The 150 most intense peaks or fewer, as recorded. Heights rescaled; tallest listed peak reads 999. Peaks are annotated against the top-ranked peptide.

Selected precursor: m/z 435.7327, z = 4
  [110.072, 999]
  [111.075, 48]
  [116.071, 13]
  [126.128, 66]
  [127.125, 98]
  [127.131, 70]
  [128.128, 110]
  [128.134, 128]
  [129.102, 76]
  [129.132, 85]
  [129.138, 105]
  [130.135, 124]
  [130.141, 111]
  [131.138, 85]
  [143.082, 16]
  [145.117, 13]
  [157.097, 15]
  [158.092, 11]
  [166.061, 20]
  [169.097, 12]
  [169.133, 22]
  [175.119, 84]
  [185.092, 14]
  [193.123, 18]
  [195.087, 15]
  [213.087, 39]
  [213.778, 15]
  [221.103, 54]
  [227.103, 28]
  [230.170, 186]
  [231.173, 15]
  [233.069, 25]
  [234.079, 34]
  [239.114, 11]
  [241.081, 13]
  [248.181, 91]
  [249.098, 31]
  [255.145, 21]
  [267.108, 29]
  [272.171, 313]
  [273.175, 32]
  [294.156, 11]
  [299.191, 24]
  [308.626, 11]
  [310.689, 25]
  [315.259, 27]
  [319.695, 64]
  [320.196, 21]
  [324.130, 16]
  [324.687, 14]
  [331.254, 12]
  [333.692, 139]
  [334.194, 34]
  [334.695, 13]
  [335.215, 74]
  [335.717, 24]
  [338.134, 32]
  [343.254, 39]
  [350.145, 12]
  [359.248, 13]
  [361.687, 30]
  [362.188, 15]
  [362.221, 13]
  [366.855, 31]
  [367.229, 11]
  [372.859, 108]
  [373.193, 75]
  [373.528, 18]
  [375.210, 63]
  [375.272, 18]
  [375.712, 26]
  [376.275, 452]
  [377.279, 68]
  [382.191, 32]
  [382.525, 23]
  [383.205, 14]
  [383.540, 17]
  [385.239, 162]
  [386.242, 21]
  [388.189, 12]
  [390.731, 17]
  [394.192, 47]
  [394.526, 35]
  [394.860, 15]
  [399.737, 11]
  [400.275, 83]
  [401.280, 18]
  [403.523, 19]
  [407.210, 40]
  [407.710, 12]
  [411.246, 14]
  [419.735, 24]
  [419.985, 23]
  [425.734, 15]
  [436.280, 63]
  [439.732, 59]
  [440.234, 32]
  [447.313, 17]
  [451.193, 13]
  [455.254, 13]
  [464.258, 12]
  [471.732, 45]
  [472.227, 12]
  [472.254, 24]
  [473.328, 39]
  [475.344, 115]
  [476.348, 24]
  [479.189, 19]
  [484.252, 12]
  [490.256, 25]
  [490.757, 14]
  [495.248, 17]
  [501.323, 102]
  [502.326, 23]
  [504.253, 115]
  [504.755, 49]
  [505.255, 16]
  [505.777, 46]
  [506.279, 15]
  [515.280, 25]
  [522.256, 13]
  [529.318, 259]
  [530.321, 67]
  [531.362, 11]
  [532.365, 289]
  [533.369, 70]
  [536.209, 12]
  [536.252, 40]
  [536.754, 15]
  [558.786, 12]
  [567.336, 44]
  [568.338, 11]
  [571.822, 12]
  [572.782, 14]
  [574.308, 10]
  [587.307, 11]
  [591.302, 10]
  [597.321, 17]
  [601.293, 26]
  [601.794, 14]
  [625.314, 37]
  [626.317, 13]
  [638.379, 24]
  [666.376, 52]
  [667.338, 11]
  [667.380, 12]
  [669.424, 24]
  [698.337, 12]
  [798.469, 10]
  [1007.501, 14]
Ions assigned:
* 376.275 = y1
* 475.344 = y2
* 532.365 = y3
* 669.424 = y4
* 335.215 = y4 2+
* 798.469 = y5
* 399.737 = y5 2+
* 464.258 = y6 2+
* 343.254 = b1
* 400.275 = b2
* 529.318 = b3
* 666.376 = b4
* 333.692 = b4 2+
* 407.210 = b5 2+
* 471.732 = b6 2+
* 536.252 = b7 2+
* 403.523 = b8 3+
* 359.248 = y1-NH3
* 390.731 = y5-H2O 2+
* 455.254 = y6-H2O 2+
* 324.687 = b4-H2O 2+
* 1007.501 = b7-CH4SO
* 315.259 = a1
* 501.323 = a3
* 638.379 = a4
* 419.735 = parent-CH4SO 4+
* 129.102 = internal GV-CO
* 157.097 = internal GV
* 195.087 = internal HG
* 239.114 = internal EH-CO
* 249.098 = internal EH-H2O
* 267.108 = internal EH
* 294.156 = internal HGV
* 324.130 = internal GEH
* 110.072 = imm. H
* 230.170 = whole tag
* 126.128 = tag reporter
* 127.125 = tag reporter
* 127.131 = tag reporter
* 128.128 = tag reporter
* 128.134 = tag reporter
* 129.132 = tag reporter
* 129.138 = tag reporter
* 130.135 = tag reporter
* 130.141 = tag reporter
* 131.138 = tag reporter
* 111.075 = imm. H M+1
* 231.173 = whole tag M+1
* 334.194 = b4 2+ M+1
* 334.695 = b4 2+ M+2
* 335.717 = y4 2+ M+1
* 377.279 = y1 M+1
* 401.280 = b2 M+1
* 407.710 = b5 2+ M+1
* 419.985 = parent-CH4SO 4+ M+1
* 472.227 = b6 2+ M+1
* 476.348 = y2 M+1
* 502.326 = a3 M+1
* 530.321 = b3 M+1
* 533.369 = y3 M+1
* 536.754 = b7 2+ M+1
* 667.380 = b4 M+1
First choice: [+229.1629]-IGEHM[+15.9949]EEHGVK[+229.1629]
ID confidence: 0.99
PTMs: a TMT 6/10/11-plex tag on the N-terminus, oxidation on M5 and a TMT 6/10/11-plex tag on K11; Elemental formula: C69[13C]8H124N18[15N]2O23S; Calculated monoisotopic mass: 1738.9078 Da; Error: -3.5 ppm; Explained intensity: 63%; Cleavages seen: 10 of 10; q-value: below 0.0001

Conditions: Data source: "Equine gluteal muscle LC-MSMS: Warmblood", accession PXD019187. Sampled organism(s): Equus caballus. Conditions of this sample: strain: Warmblood; material: gluteus medius muscle; mixed groups: myofibrillar myopathy and control horses in one TMT10 set; extract: RIPA buffer protein extract, tryptic peptides. The peptides come from proteins digested with trypsin. What were the spectra measured on? Q Exactive HF.